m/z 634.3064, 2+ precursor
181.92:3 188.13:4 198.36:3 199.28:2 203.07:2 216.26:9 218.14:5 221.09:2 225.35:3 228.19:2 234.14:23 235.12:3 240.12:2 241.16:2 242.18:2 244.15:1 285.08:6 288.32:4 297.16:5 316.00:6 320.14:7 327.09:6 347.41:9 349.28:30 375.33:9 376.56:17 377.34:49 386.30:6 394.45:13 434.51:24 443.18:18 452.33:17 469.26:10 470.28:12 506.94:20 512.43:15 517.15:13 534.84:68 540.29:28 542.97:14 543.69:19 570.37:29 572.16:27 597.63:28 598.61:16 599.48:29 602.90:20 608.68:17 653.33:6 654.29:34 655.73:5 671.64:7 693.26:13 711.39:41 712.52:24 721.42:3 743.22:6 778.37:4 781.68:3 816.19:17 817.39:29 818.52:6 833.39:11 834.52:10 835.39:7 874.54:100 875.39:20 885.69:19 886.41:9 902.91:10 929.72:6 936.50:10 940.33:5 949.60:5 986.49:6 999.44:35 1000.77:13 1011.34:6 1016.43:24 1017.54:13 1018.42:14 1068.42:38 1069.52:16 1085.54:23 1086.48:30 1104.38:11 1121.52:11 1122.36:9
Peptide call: QAGHYNYSLSK
ID confidence: 99%
Mods: none
Monoisotopic mass: 1266.5993 Da
Precursor error: -0.8 ppm
Intensity explained: 49%
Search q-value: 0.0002
Labelled peaks: y2-H2O (216.26); y2 (234.14); b3-NH3 (240.12); y3 (347.41); b4-NH3 (377.34); b4 (394.45); y4 (434.51); y9(2+) (534.84); b5-NH3 (540.29); y10(2+) (570.37); y5 (597.63); b6-H2O (653.33); b6-NH3 (654.29); y6 (711.39); y6 iso1 (712.52); b7-NH3 (817.39); b7-NH3 iso1 (818.52); y7 (874.54); y7 iso1 (875.39); b9-H2O (1016.43); y9 (1068.42); y9 iso1 (1069.52); b10 (1121.52); b10 iso1 (1122.36)

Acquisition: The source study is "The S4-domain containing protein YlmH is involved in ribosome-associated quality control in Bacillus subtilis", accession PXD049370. Origin (species): Bacillus subtilis subsp. subtilis str. 168. Sample details: strain: 168; material: cells; medium: LB; extract: anti-FLAG affinity pull-down, in-gel tryptic digest. Protein digestion was performed with trypsin. Note that the instrument was Q Exactive Plus. Fragment masses are of low resolution, good to about 0.5 m/z.